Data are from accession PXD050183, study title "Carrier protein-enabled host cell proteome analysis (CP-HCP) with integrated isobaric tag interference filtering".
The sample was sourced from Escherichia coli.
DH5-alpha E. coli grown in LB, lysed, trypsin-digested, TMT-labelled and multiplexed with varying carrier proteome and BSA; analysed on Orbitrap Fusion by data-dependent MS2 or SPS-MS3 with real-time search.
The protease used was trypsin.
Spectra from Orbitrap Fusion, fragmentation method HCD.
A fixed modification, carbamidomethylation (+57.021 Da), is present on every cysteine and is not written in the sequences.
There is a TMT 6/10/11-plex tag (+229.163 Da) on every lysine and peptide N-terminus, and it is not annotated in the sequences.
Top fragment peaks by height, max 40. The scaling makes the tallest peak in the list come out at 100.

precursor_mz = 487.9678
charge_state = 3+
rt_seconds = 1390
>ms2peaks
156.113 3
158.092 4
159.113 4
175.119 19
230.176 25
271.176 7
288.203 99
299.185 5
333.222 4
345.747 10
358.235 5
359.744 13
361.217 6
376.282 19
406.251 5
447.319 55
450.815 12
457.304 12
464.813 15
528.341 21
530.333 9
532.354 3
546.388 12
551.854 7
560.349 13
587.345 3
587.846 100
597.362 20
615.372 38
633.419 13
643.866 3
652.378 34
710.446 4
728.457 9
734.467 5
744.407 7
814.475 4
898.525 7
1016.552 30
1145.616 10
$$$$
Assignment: MKPIMDLR
Est. probability: 99%
Elemental formula: C59[13C]8H118N14[15N]2O15S2; Monoisotopic mass: 1460.8613 Da; Error: +13.8 ppm; Share of listed intensity explained: 42%; Cleavages seen: 6 of 7; Protein match: Dihydrolipoyllysine-residue succinyltransferase component of 2-oxoglutarate dehydrogenase complex (sucB, P0AFG7); Residues the ladder does not order: P3-I4
Assignments:
mz,ion
175.119,y1
288.203,y2
744.407,y6
361.217,b1
359.744,b2^2
464.813,b4^2
530.333,b5^2
587.846,b6^2
158.092,y1-NH3
271.176,y2-NH3
333.222,a1